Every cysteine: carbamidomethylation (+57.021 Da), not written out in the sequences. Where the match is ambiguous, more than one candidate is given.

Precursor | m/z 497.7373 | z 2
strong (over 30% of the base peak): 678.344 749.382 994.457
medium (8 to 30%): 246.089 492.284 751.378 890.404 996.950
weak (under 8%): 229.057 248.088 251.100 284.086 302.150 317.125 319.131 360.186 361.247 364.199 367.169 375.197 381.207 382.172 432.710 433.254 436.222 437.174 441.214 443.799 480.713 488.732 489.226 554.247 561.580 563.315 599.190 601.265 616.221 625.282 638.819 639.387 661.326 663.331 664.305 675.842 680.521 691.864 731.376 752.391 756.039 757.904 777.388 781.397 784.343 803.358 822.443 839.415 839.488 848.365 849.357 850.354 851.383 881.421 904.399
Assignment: NMADAMK(hib)K - 0.85
PTMs: hydroxyisobutyrylation on K7; Chemical formula: C40H71N11O14S2; Monoisotopic mass: 993.4623 Da; Matched intensity: 45%; Backbone bonds with an ion: 6 of 7; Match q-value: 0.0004; From protein: ATP-citrate synthase (Acly, Q91V92); Location: 545-552; Observed mass: 993.460 Da
Assignments: 361.247 -> y2; 492.284 -> y3; 563.315 -> y4; 678.344 -> y5; 749.382 -> y6; 375.197 -> y6++; 246.089 -> b2; 317.125 -> b3; 848.365 -> b7; 661.326 -> y5-NH3; 731.376 -> y6-H2O; 616.221 -> b6-H2O; 488.732 -> precursor-H2O++; 489.226 -> precursor-NH3++

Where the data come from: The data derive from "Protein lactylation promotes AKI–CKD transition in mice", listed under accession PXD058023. The biological source of the sample is Mus musculus. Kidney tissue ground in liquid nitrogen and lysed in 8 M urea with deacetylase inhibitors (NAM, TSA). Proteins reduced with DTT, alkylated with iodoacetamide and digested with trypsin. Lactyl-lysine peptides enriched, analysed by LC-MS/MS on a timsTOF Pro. Sample conditions: material: kidney. The digestion used trypsin. Instrument: timsTOF Pro. Peaks come from MaxQuant's processed lists, in which most multiply charged fragments are given as 1+.